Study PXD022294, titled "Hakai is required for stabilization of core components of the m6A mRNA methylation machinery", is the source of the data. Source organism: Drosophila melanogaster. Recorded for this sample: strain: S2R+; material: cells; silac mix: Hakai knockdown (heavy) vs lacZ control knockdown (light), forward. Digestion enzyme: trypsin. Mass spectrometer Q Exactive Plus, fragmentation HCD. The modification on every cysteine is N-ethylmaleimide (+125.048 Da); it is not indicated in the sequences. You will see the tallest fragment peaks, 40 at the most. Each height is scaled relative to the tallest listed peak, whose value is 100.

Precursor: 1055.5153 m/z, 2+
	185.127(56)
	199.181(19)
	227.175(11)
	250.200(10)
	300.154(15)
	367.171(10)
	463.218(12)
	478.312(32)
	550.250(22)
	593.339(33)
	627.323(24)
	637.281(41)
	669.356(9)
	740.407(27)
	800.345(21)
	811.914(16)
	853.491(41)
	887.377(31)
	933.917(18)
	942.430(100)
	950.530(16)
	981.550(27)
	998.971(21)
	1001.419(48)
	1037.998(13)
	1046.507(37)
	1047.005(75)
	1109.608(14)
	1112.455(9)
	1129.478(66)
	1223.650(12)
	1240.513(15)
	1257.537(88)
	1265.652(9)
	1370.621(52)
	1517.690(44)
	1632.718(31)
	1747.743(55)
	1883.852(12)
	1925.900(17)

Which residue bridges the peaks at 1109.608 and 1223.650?
The difference is 114.042, which corresponds to asparagine (N), residue mass 114.043.

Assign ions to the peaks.
y1 +R[+10.0083] (185.127) | y2 +D (300.154) | y3 +Y (463.218) | y4 +S (550.250) | y5 +S (637.281) | y6 +Y (800.345) | y7 +S (887.377) | y8 +N (1001.419) | y9 +Q (1129.478) | y10 +Q (1257.537) | y11 +L (1370.621) | y12 +F (1517.690) | y13 +D (1632.718) | y14 +D (1747.743) | y15 +K[+8.0142] (1883.852) | y15²⁺ (942.430) | y16²⁺ +L (998.971) | b2 +LL (227.175) | b4 +K[+8.0142]D (478.312) | b5 +D (593.339) | b6 +F (740.407) | b7 +L (853.491) | b8 +Q (981.550) | b9 +Q (1109.608) | b10 +N (1223.650) | b16 (1925.900) | y9-NH3 (1112.455) | y10-NH3 (1240.513) | y15-NH3²⁺ (933.917) | a2 (199.181) | precursor-H2O²⁺ (1046.507) | precursor-NH3²⁺ (1047.005) | internal LK[+8.0142] (250.200) | internal K[+8.0142]DD (367.171)

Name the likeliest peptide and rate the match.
{"LLK[+8.0142]DDFLQQNSYSSYDR[+10.0083]": 0.99}